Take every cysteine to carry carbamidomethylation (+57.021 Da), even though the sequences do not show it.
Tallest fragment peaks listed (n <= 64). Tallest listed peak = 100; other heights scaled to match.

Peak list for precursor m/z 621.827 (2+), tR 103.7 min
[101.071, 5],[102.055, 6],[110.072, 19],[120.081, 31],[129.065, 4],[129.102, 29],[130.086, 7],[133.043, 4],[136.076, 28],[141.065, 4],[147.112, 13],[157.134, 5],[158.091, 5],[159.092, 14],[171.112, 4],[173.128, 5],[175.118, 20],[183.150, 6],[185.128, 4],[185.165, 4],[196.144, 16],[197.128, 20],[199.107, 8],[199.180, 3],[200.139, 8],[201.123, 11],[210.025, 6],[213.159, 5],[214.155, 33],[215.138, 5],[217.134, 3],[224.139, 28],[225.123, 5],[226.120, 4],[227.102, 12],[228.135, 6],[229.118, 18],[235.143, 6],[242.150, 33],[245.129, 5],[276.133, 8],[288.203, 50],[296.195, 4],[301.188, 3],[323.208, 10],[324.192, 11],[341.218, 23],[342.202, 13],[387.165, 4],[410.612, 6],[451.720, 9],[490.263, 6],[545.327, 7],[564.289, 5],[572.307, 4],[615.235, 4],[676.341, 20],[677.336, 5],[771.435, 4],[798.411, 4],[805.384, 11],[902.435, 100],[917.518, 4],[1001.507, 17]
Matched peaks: a1 at 101.071; imm. E at 102.055; y1-NH3 at 158.091; imm. W at 159.092; y1 at 175.118; int(LV-CO) at 185.165; int(VP) at 197.128; int(PE-CO) at 199.107; int(DL-CO) at 201.123; int(LV) at 213.159; a2 at 214.155; b2-H2O at 224.139; b2-NH3 at 225.123; int(PE) at 227.102; int(DL) at 229.118; b2 at 242.150; y2 at 288.203; b3-H2O at 323.208; b3-NH3 at 324.192; b3 at 341.218; y7^2+ at 451.720; y4 at 490.263; y5 at 676.341; y6 at 805.384; y7 at 902.435; y8 at 1001.507
Possible peptides:
* QLVPEWSDLR | very strong, 99%
PTMs: none; Elemental formula: C56H87N15O17; Calculated mass: 1241.6404 Da; Intensity explained: 62%; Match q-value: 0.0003; Source protein: Prenylcysteine lyase domain-containing protein (DPMN_011423, A0A9D4N3L3); Residues: 414-423; Observed mass: 1241.639 Da

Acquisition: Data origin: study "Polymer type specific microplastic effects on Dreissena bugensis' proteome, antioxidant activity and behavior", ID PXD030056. The material is from Dreissena rostriformis bugensis. Proteolytic enzyme: trypsin. Measured on Q Exactive HF-X.